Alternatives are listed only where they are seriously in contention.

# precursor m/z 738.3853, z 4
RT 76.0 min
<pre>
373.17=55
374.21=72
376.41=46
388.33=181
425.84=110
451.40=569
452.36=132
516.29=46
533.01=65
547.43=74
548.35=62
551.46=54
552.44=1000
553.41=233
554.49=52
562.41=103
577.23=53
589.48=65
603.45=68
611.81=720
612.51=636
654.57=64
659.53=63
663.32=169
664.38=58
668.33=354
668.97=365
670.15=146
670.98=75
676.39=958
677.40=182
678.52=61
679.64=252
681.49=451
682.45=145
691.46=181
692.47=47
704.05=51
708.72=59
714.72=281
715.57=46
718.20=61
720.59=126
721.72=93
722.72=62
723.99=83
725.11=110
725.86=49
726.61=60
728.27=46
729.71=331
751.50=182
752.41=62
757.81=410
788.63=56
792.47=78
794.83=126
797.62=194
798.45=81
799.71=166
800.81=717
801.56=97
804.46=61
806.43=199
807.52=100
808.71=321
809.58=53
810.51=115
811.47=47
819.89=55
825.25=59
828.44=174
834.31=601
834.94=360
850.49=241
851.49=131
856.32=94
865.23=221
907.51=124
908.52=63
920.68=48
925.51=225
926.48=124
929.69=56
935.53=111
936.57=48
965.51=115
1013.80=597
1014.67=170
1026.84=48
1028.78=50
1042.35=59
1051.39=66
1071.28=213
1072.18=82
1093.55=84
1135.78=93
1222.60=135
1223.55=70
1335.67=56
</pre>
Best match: [TMTpro]-GC[Carbamidomethyl]TQVDQEIEEK[TMTpro]DEETK[TMTpro]
Reliability: high, 99%
Mass error: +2.1 ppm; Bond coverage: 12 of 16; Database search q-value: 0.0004; Neutral mass: 2949.512 Da; Order not shown by the fragments: G1-Q4
Peak assignments: y1 at 451.40; y1 isotope at 452.36; y2 at 552.44; y2 isotope at 553.41; b8 2+ at 611.81; b9 2+ at 668.33; y6 2+ at 679.64; y3 at 681.49; y3 isotope at 682.45; b10-H2O 2+ at 723.99; b4 at 751.50; b4 isotope at 752.41; y4-H2O at 792.47; b11 2+ at 797.62; y8 2+ at 808.71; y4 at 810.51; y4 isotope at 811.47; b5 at 850.49; b5 isotope at 851.49; y9 2+ at 865.23; y5-H2O at 907.51; y5 at 925.51; y5 isotope at 926.48; y10 2+ at 929.69; b6 at 965.51; b12 2+ at 1013.80; b13 2+ at 1071.28; b7 at 1093.55; b14 2+ at 1135.78; b8 at 1222.60; b8 isotope at 1223.55; b9 at 1335.67

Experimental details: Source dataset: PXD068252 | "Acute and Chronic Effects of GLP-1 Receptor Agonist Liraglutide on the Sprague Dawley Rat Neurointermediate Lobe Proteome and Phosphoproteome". Sample source (organism): Rattus norvegicus. Experimental condition: material: neurointermediate lobe of pituitary; strain: Sprague Dawley; fraction: 10. For digestion, trypsin was used. Acquisition: CID on Orbitrap Fusion Lumos. Fragment masses are of low resolution, good to about 0.5 m/z.